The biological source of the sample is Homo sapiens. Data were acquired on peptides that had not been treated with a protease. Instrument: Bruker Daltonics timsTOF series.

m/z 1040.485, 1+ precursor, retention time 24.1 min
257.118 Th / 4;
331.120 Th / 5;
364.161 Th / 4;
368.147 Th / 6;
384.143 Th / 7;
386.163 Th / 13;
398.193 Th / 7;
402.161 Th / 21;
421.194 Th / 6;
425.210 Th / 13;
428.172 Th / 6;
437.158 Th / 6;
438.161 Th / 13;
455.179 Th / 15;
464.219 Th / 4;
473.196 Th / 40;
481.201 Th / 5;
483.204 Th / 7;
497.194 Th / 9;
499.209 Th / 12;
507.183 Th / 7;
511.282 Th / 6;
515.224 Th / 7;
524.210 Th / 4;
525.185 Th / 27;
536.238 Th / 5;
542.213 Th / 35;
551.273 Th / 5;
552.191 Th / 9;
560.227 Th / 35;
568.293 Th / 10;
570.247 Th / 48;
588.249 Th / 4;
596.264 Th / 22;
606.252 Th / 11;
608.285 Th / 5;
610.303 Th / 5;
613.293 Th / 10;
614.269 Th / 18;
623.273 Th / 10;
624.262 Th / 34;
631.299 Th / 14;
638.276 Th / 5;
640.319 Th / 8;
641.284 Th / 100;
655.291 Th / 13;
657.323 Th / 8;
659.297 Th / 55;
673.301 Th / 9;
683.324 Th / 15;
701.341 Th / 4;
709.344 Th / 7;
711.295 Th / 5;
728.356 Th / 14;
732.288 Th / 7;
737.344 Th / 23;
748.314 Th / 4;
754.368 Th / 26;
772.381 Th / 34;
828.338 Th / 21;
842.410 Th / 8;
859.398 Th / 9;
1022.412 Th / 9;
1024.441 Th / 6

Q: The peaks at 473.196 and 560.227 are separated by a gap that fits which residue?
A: Observed 87.031, residue mass 87.032, matched to serine (S).

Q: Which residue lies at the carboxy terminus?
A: Y (tyrosine).

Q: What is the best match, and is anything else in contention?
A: SENAASVISY
Estimated probability: 0.99

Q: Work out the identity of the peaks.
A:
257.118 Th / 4 int(NAA);
331.120 Th / 5 b_3;
364.161 Th / 4 n/a;
368.147 Th / 6 n/a;
384.143 Th / 7 n/a;
386.163 Th / 13 int(ENAA);
398.193 Th / 7 n/a;
402.161 Th / 21 b_4;
421.194 Th / 6 n/a;
425.210 Th / 13 n/a;
428.172 Th / 6 n/a;
437.158 Th / 6 n/a;
438.161 Th / 13 n/a;
455.179 Th / 15 b_5-H2O;
464.219 Th / 4 n/a;
473.196 Th / 40 b_5;
481.201 Th / 5 n/a;
483.204 Th / 7 n/a;
497.194 Th / 9 n/a;
499.209 Th / 12 n/a;
507.183 Th / 7 n/a;
511.282 Th / 6 n/a;
515.224 Th / 7 n/a;
524.210 Th / 4 n/a;
525.185 Th / 27 n/a;
536.238 Th / 5 n/a;
542.213 Th / 35 b_6-H2O;
551.273 Th / 5 n/a;
552.191 Th / 9 n/a;
560.227 Th / 35 b_6;
568.293 Th / 10 y_5;
570.247 Th / 48 n/a;
588.249 Th / 4 n/a;
596.264 Th / 22 n/a;
606.252 Th / 11 n/a;
608.285 Th / 5 n/a;
610.303 Th / 5 n/a;
613.293 Th / 10 n/a;
614.269 Th / 18 n/a;
623.273 Th / 10 n/a;
624.262 Th / 34 n/a;
631.299 Th / 14 a_7;
638.276 Th / 5 n/a;
640.319 Th / 8 n/a;
641.284 Th / 100 b_7-H2O;
655.291 Th / 13 n/a;
657.323 Th / 8 n/a;
659.297 Th / 55 b_7;
673.301 Th / 9 n/a;
683.324 Th / 15 n/a;
701.341 Th / 4 n/a;
709.344 Th / 7 n/a;
711.295 Th / 5 n/a;
728.356 Th / 14 n/a;
732.288 Th / 7 n/a;
737.344 Th / 23 n/a;
748.314 Th / 4 n/a;
754.368 Th / 26 b_8-H2O;
772.381 Th / 34 b_8;
828.338 Th / 21 n/a;
842.410 Th / 8 n/a;
859.398 Th / 9 b_9;
1022.412 Th / 9 n/a;
1024.441 Th / 6 n/a

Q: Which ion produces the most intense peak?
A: The identity of the m/z 641.284 peak is b_7-H2O: the first 7 residues (SENAASV), charge 1+ after loss of water.

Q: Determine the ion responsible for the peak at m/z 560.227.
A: m/z 560.227 = b_6; the first 6 residues (SENAAS), charge 1+.

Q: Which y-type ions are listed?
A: y5.

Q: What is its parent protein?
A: Zinc finger and BTB domain-containing protein 38 (ZBTB38, Q8NAP3), residues 700 to 709.